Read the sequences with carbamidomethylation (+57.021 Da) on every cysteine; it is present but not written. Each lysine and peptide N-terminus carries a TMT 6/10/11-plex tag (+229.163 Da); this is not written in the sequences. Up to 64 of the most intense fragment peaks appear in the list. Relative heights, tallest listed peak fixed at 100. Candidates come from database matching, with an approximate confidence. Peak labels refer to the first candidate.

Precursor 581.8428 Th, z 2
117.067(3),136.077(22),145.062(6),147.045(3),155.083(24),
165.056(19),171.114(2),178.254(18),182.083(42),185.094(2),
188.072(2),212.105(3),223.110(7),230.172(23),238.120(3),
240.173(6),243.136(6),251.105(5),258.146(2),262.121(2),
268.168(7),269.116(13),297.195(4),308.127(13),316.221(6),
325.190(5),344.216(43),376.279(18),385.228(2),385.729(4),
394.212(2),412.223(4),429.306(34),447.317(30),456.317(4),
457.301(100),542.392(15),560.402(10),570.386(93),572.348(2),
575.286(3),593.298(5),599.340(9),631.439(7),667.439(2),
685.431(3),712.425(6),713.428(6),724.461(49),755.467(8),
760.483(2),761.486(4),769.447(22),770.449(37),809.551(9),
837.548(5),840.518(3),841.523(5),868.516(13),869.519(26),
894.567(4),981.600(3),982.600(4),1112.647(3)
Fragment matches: 182.083 (y1 +Y); 269.116 (y2 +S); 593.298 (y6); 344.216 (b1 +N); 457.301 (b2 +L); 570.386 (b3 +L); 667.439 (b4 +P); 724.461 (b5 +G); 837.548 (b6 +L); 894.567 (b7 +G); 981.600 (b8 +S); 251.105 (y2-H2O); 308.127 (y3-H2O); 575.286 (y6-H2O); 316.221 (a1); 429.306 (a2); 542.392 (a3); 809.551 (a6); 117.067 (int(GS-CO)); 145.062 (int(GS)); 155.083 (int(PG)); 171.114 (int(GL)); 258.146 (int(LGS)); 268.168 (int(LPG)); 325.190 (int(PGLG)); 412.223 (int(PGLGS)); 136.077 (imm Y); 230.172 (intact tag); 982.600 (b8 iso1)
Leading candidate: NLLPGLGSY, probability 99%
Molecular formula: C51[13C]4H88N11[15N]O15; Matched intensity: 65%; Bond coverage: 8 of 8; From protein: Chorismate synthase (aroC, B8FQ92); Cleavage: one end was not made by the enzyme; Stretches of unproven order: none

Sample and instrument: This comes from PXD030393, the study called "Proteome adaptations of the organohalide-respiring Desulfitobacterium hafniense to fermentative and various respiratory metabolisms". The sample was taken from Desulfitobacterium hafniense DCB-2. Conditions of this sample: strain: DCB-2; material: cells; extract: OFF-Gel peptide fraction; fraction: 06. Proteolytic enzyme: trypsin. MS instrument: Orbitrap Fusion Lumos | fragmentation: HCD.